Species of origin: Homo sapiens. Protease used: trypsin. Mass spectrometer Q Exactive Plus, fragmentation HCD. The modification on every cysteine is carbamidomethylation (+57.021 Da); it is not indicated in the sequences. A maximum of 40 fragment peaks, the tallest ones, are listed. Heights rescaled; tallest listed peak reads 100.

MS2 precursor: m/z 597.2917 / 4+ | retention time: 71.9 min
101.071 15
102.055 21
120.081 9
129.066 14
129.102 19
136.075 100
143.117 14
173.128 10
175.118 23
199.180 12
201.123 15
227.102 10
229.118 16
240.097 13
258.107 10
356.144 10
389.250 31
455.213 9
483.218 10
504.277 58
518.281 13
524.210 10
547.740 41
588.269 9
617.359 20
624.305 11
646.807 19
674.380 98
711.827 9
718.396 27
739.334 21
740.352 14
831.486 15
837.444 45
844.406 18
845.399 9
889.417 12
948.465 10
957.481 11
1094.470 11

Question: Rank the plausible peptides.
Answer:
* SKHN(+0.98)GVDPEEVVEQYGIDTIR: 0.90

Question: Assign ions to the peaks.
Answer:
m/z 101.07: immonium Q
m/z 102.06: immonium E
m/z 136.08: immonium Y
m/z 175.12: y1+
m/z 201.12: internal EV-CO
m/z 227.10: internal PE
m/z 229.12: internal EV
m/z 240.10: internal EQ-H2O
m/z 258.11: internal EQ
m/z 356.14: internal PEE
m/z 389.25: y3+
m/z 455.21: internal PEEV
m/z 483.22: b9++
m/z 504.28: y4+
m/z 547.74: b10++
m/z 588.27: b11-H2O++
m/z 617.36: y5+
m/z 624.31: b6+
m/z 646.81: b12++
m/z 674.38: y6+
m/z 739.33: b7+
m/z 837.44: y7+
m/z 1094.47: b10+

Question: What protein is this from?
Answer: Leucine--tRNA ligase, mitochondrial (LARS2, Q15031), residues 643 to 663.

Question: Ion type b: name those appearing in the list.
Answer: b6, b7, b9, b10 and b12.

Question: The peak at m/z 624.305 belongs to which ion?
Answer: m/z 624.305, ion b6+, the first 6 residues (SKHNGV), charge 1+.